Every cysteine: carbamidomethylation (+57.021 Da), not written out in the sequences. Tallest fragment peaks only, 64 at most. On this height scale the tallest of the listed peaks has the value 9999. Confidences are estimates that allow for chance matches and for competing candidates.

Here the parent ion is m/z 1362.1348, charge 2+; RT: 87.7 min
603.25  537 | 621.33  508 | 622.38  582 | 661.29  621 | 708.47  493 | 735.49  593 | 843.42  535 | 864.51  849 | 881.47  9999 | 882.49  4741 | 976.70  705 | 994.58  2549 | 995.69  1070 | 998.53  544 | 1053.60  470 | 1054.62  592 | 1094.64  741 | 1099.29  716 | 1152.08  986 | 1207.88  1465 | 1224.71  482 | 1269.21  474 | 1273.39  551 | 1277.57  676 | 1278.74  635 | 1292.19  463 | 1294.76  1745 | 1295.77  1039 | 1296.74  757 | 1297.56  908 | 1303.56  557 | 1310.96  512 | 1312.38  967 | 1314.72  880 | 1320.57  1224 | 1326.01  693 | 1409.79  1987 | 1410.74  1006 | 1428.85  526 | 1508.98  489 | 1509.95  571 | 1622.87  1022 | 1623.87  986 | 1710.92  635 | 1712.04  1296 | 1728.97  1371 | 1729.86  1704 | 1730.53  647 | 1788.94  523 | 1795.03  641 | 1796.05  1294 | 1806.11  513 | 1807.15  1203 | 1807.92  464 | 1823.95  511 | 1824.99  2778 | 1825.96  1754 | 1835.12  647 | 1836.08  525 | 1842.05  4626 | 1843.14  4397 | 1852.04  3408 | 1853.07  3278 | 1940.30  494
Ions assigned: 621.33 (y5), 881.47 (y7), 994.58 (y8), 1207.88 (y10), 1294.76 (y11), 1409.79 (y12), 1508.98 (y13), 1622.87 (y14), 1795.03 (y16), 1852.04 (y17), 1428.85 (b15), 1728.97 (b18), 1842.05 (b19), 603.25 (y5-18), 864.51 (y7-17), 1710.92 (b18-18), 1712.04 (b18-17), 1823.95 (b19-18), 1824.99 (b19-17), 843.42 (a9), 882.49 (y7 isotope), 995.69 (y8 isotope), 1509.95 (y13 isotope), 1623.87 (y14 isotope), 1729.86 (b18 isotope), 1825.96 (b19-17 isotope), 1843.14 (b19 isotope), 1853.07 (y17 isotope)
Match: ATTEQSGPVGGDNVDSNVLPYCSINK at M+1
Match confidence: possible
Alternative assignments: ATTEQSGPVGGDN(deam)VDSNVLPYCSINK - unlikely
A deamidated peptide is hard to tell from a heavier isotope of the unmodified one.
Precursor neutral mass: 2722.255 Da (M+1 peak)

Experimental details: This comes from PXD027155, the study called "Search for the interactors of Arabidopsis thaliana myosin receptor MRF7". Species sampled: Arabidopsis thaliana. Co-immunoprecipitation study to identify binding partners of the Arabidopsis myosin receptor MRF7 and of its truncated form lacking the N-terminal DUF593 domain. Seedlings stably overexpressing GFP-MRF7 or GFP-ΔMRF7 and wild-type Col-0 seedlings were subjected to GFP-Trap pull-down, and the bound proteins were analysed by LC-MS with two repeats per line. Recorded for this sample: strain: Col-0; material: whole seedlings; genotype: wild type; treatment: GFP-Trap pull-down; time: 2 weeks; medium: half-strength MS agar; extract: GFP-Trap co-immunoprecipitate, in-gel trypsin digest. Digestion: trypsin. Instrument used: LTQ Orbitrap Velos. Fragmentation used: CID. Fragment masses are of low resolution, good to about 0.5 m/z.